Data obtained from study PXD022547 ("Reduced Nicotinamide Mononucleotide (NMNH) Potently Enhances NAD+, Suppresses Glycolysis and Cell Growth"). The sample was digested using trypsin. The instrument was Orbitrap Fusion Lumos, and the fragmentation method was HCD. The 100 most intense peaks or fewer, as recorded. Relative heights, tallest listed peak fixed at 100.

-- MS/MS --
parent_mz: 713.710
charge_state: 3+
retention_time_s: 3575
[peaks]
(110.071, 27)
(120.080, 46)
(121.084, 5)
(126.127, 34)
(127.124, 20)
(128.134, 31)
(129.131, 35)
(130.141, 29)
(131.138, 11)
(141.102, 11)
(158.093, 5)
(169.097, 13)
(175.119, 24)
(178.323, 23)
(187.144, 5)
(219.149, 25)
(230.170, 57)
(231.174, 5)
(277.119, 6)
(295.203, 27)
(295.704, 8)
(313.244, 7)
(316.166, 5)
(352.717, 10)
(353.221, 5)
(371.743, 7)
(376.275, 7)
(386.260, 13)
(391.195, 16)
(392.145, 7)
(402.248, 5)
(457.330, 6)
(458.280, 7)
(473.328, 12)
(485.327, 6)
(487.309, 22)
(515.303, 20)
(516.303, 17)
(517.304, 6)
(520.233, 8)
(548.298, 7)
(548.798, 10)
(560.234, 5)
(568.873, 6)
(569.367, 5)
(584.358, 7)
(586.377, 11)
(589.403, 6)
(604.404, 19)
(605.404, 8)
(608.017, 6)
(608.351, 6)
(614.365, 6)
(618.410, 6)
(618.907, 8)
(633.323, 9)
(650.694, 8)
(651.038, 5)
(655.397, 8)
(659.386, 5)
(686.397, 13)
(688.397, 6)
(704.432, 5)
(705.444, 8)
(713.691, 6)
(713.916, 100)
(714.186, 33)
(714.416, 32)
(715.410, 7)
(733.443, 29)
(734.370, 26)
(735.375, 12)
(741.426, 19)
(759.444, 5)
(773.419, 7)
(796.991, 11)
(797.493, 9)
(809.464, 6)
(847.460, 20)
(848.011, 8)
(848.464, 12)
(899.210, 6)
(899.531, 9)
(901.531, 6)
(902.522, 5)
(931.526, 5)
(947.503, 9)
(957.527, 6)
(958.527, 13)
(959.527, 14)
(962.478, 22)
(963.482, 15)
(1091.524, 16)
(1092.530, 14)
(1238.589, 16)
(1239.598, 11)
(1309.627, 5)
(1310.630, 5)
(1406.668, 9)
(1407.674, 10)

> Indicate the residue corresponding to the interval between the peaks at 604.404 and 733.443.
It works out to 129.039, which fits glutamate (E) (residue mass 129.043).

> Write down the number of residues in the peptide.
A total of 16 residues.

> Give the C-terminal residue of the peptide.
R (arginine).

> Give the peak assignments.
230.170 is cleaved tag | 120.080 is immonium F | 129.131 is tag reporter | 126.127 is tag reporter | 128.134 is tag reporter | 130.141 is tag reporter | 733.443 is b4 | 734.370 is y6 | 219.149 is a2 | 175.119 is y1 | 962.478 is y8 | 847.460 is y7 | 127.124 is tag reporter | 604.404 is b3 | 1238.589 is y10 | 391.195 is y3 | 1091.524 is y9 | 963.482 is y8 iso1 | 1092.530 is y9 iso1 | 848.464 is y7 iso1 | 735.375 is y6 iso1 | 586.377 is int. VK(+229.16)E | 1239.598 is y10 iso1 | 131.138 is tag reporter | 1407.674 is y12 iso1 | 633.323 is y5 | 1406.668 is y12 | 705.444 is a4 | 520.233 is y4 | 605.404 is b3 iso1 | 655.397 is int. K(+229.16)EPA | 392.145 is int. FED | 584.358 is int. K(+229.16)EP | 901.531 is b6 | 560.234 is int. PAFED | 316.166 is int. PAF | 158.093 is y1-NH3 | 1310.630 is y11 iso1 | 231.174 is cleaved tag iso1 | 121.084 is immonium F iso1 | 1309.627 is y11

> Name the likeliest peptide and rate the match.
FVK(+229.16)EPAFEDITLESER (0.99)

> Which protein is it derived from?
Pre-mRNA-processing factor 40 homolog A (PRPF40A, O75400), residues 774 to 789.

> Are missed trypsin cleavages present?
Count: 1. Location: after K3.

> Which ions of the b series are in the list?
b3, b4 and b6.

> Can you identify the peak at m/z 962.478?
m/z 962.478 is y8: the last 8 residues (DITLESER), charge 1+.